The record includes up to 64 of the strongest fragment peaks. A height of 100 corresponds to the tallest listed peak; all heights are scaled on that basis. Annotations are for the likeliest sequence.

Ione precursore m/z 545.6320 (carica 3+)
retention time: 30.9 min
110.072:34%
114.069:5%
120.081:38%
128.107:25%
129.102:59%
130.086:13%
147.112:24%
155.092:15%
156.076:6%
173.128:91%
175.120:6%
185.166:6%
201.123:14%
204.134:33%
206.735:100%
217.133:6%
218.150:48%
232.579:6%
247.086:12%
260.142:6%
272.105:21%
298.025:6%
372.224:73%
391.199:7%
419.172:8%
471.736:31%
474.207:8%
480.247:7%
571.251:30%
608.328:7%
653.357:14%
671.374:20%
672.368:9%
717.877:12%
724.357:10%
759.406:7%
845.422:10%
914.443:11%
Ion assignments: 147.11 (y(1)); 218.15 (y(2)); 480.25 (y(4)); 608.33 (y(5)); 653.36 (y(11)^2); 717.88 (y(12)^2); 201.12 (b(2)); 914.44 (b(8)); 129.10 (y(1)-18); 130.09 (y(1)-17); 173.13 (a(2)); 120.08 (imm(F))
Match: SLELRDEAIKFDAK (confidence 0.99)
PTMs: none; Elemental formula: C72H119N19O24; Theoretical neutral mass: 1633.8675 Da; Matched intensity: 40%

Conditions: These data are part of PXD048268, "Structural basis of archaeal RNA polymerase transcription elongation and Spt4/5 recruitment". The sample analysed here came from Pyrococcus furiosus. Protease used: trypsin. Spectra from Q Exactive HF.